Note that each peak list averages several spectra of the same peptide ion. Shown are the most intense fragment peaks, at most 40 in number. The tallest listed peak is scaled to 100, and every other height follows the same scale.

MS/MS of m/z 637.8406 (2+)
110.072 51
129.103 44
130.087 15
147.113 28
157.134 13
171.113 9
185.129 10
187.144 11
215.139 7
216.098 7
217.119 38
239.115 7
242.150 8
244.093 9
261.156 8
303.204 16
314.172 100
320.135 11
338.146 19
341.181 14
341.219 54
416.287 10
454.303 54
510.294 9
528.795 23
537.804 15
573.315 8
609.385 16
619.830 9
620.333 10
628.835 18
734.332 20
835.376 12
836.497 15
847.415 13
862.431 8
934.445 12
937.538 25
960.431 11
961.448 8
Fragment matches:
147.113  y1 +K
303.204  y3 +GV
416.287  y4 +I
836.497  y8
937.538  y9 +T
537.804  y10++ +H
573.315  y11++ +A
338.146  b3 +EAH
129.103  y1-H2O
130.087  y1-NH3
528.795  y10-H2O++
320.135  b3-H2O
628.835  prec-H2O++
110.072  imm H
Peptide call: EAHTTYGVIGVK
Assignment confidence: 99%
PTMs: none; Theoretical neutral mass: 1273.6667 Da; Bonds covered: 7 of 11; Residues whose order the peaks leave open: T5-V8, G10-V11

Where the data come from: Derived from Escherichia coli. Note that fragmentation was by HCD.